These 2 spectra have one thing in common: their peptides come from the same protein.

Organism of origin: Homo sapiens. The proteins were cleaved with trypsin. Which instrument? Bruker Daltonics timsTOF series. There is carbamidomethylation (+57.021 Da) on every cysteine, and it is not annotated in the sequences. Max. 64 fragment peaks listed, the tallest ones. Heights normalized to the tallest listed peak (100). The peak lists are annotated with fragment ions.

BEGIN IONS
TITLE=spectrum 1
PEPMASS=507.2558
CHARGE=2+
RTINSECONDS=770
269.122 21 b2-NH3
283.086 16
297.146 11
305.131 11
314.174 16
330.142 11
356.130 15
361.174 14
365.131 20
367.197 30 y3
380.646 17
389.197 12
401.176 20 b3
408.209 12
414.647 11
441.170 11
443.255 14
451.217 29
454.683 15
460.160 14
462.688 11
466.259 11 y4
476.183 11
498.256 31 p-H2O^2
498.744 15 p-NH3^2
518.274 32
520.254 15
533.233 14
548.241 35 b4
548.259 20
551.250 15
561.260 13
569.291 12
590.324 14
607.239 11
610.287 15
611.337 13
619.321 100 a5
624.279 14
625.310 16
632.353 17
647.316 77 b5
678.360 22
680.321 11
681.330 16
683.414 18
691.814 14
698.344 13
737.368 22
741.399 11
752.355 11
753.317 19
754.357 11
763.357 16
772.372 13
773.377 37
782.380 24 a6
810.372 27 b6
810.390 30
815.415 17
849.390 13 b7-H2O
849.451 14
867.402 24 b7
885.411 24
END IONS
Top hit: ERDFVYGK, 95%

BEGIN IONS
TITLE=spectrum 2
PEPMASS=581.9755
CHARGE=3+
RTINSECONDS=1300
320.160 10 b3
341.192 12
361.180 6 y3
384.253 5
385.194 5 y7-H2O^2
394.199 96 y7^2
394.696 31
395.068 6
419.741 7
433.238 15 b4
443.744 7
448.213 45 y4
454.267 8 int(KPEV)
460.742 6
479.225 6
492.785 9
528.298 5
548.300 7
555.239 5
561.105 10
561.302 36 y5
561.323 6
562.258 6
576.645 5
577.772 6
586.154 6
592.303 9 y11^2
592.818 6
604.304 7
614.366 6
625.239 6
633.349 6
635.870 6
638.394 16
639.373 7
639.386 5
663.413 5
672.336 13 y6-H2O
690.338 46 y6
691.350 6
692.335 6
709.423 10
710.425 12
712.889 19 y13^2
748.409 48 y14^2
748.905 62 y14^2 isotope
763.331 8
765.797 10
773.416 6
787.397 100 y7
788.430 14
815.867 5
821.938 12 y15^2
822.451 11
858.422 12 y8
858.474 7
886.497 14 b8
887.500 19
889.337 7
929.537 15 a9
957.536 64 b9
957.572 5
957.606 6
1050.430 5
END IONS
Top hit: TFAIKPEVAPELSEGR, 99%

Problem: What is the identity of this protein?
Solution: F-box only protein 40 (FBXO40, Q9UH90).

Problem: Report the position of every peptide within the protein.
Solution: ERDFVYGK (331-338), TFAIKPEVAPELSEGR (542-557).

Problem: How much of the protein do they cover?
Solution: 24 of its 709 residues (3%).